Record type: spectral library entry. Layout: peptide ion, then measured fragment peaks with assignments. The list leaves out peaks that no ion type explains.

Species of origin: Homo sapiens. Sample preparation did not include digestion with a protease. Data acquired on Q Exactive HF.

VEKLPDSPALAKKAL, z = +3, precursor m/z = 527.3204
132.102 429 y1
201.124 757 a2
229.119 336 b2
331.235 285 y3
406.276 314 y8(2+)
449.792 228 y9(2+)
452.287 231 b4-H2O
459.332 251 y4
470.306 441 b4
530.366 305 y5
546.825 201 y11-H2O(2+)
547.306 172 y11-NH3(2+)
555.828 999 y11(2+)
612.369 286 y12(2+)
643.437 254 y6
769.403 202 b7
811.531 218 y8
1110.659 192 y11
Confidence: very high, 99%